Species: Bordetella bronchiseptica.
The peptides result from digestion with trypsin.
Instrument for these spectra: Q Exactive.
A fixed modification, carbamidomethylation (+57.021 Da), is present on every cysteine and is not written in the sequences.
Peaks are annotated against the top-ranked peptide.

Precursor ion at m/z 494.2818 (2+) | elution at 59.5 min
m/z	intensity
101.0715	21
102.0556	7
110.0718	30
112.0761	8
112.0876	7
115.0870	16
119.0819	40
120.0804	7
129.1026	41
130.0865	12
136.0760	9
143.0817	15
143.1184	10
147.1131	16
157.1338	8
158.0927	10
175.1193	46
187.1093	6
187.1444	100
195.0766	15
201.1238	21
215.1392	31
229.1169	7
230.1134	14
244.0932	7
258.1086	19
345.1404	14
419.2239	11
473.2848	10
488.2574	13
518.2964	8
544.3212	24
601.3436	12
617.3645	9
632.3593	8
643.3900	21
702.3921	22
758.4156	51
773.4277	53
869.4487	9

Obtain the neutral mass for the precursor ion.
It is 986.549 Da, since (m/z − 1.00728) × 2 gives that value.

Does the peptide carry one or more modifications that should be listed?
No.

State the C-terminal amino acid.
R (arginine).

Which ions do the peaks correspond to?
a2 187.14; y7 773.43; y1 175.12; b2 215.14; y6 702.39; Q immonium 101.07; y4 488.26; y5 601.34; y1-NH3 158.09; R-NH3 immonium 112.09

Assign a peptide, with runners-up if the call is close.
1. TLATINQAR (confident)
Likely interfering peptide: TQDVANAIR (2+, m/z 494.27): b2 230.11; b3 345.14; y4 473.28; y5 544.32; y6 643.39; y7 758.42